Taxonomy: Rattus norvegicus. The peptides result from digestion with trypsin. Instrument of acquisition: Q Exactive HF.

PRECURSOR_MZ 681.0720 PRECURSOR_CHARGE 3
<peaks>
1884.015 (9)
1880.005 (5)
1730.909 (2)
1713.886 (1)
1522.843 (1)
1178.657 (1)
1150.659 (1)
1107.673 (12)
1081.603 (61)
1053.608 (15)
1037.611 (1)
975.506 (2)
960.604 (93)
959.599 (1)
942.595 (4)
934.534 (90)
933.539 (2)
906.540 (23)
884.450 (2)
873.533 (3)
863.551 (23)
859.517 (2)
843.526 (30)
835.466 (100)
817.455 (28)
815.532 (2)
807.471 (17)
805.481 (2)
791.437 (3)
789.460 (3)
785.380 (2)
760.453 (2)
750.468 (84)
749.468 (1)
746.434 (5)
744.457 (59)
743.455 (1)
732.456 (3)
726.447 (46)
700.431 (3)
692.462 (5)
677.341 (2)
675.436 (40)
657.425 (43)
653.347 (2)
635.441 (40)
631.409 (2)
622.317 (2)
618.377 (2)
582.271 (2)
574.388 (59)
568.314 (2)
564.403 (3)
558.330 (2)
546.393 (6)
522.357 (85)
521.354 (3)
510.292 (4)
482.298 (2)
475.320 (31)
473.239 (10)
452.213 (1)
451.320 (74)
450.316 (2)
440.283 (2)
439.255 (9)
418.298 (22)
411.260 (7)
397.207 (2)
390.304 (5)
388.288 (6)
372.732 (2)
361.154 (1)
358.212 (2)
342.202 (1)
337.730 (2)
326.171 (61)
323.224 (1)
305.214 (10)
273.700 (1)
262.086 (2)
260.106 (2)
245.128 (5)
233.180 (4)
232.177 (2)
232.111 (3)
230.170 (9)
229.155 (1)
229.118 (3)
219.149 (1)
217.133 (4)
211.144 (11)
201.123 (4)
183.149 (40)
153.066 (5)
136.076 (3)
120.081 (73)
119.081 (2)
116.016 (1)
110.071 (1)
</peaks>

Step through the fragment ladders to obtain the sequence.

The neutral mass is 2040.194 Da for the 3+ precursor at m/z 681.0720.

y ladder, read from the C-terminal end, beginning with water plus a proton (19.018):
y1 451.320: +432.302 = K(+304.21)
y2 522.357: +71.037 = A
y3 635.441: +113.084 = L/I
y4 750.468: +115.027 = D
y5 863.551: +113.083 = L/I
y6 960.604: +97.053 = P
y7 1107.673: +147.069 = F
The whole peptide (MH+) lies 933.53 above the last y ion, matching a gap, left open

We read the b series from the N-terminus, starting from a proton (1.007):
b1 418.298: +417.291 = L/I with the terminal +304.21
b2 475.320: +57.022 = G
b3 574.388: +99.068 = V
b4 675.436: +101.048 = T
b5 835.466: +160.030 = C(+57.02)
b6 934.534: +99.068 = V
b7 1081.603: +147.069 = F
b8 1178.657: +97.054 = P

Sequence matched: [TMTpro]-IGVTC[Carbamidomethyl]VFPIDLAK[TMTpro] (theoretical mass 2040.194 Da). The steps do not tell L from I, so the letters chosen there are not shown by the ladders.

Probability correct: 0.99
What each peak is:
mz,ion
451.320,y1
522.357,y2
635.441,y3
750.468,y4
863.551,y5
960.604,y6
1107.673,y7
418.298,b1
475.320,b2
574.388,b3
675.436,b4
835.466,b5
934.534,b6
1081.603,b7
1178.657,b8
732.456,y4-H2O
942.595,y6-H2O
657.425,b4-H2O
817.455,b5-H2O
390.304,a1
546.393,a3
807.471,a5
906.540,a6
1053.608,a7
1150.659,a8
183.149,PI-CO internal
201.123,VT internal
211.144,PI internal
217.133,FP-CO internal
229.118,ID internal
232.111,C[Carbamidomethyl]V-CO internal
245.128,FP internal
260.106,C[Carbamidomethyl]V internal
262.086,TC[Carbamidomethyl] internal
326.171,PID internal
342.202,IDL internal
358.212,FPI internal
361.154,VTC[Carbamidomethyl] internal
439.255,PIDL internal
473.239,FPID internal
510.292,PIDLA internal
120.081,F immonium
305.214,cleaved tag